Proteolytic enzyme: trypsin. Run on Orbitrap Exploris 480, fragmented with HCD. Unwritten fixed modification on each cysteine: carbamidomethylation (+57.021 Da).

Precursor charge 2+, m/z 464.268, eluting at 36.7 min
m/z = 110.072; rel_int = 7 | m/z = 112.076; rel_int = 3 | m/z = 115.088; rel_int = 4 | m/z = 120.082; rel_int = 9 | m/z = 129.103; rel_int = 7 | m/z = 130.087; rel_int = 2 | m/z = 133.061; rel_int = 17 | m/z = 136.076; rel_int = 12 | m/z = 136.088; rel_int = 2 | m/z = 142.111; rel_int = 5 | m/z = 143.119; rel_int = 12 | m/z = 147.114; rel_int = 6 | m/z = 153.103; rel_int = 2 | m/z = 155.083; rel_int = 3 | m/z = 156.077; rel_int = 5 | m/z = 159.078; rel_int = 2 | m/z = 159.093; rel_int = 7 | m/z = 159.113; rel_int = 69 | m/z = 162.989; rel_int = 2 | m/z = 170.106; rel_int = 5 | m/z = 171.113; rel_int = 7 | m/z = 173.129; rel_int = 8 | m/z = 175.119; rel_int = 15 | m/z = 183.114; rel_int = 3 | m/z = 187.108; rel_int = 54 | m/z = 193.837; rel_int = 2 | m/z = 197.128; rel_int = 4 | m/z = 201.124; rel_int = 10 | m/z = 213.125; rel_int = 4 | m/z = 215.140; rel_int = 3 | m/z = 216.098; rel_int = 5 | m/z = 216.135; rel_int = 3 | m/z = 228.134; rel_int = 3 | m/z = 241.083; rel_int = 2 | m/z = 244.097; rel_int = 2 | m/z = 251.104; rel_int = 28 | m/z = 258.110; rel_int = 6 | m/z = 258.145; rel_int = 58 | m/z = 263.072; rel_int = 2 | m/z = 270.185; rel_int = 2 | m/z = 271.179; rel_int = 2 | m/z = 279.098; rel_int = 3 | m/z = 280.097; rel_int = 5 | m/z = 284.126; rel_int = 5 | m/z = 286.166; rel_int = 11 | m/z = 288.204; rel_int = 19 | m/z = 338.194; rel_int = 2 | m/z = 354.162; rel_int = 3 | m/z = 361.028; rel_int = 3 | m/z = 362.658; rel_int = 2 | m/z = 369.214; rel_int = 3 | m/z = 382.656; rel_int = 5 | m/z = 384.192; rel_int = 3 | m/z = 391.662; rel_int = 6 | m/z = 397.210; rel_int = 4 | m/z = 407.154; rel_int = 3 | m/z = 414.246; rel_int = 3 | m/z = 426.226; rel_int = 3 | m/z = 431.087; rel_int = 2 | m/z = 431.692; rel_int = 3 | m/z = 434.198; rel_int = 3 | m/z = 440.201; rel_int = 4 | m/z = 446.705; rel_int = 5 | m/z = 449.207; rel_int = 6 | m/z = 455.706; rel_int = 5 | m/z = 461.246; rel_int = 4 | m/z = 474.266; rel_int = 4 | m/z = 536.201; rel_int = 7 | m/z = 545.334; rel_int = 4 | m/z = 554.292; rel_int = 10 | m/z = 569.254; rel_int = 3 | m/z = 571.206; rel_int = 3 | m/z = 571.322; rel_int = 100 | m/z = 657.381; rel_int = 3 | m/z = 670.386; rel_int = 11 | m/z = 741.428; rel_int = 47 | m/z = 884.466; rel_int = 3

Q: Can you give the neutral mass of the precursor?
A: 926.521 Da [(m/z − 1.00728) × 2].

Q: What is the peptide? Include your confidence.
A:
* SVAVPGEIR (99%)

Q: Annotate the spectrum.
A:
175.119 y1
288.204 y2
474.266 y4
571.322 y5
286.166 y5++
670.386 y6
741.428 y7
187.108 b2
258.145 b3
271.179 y2-NH3
554.292 y5-NH3
159.113 a2
143.119 internal VA-CO
155.083 internal PG
171.113 internal VA
197.128 internal VP
284.126 internal PGE
397.210 internal PGEI

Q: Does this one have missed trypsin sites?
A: None present.

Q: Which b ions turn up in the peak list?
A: b2 and b3.

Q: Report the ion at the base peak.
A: For m/z 571.322, the assignment is y5: the last 5 residues (PGEIR), charge 1+.

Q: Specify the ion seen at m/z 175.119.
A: What appears at m/z 175.119 is y1, namely the last residue (R), charge 1+.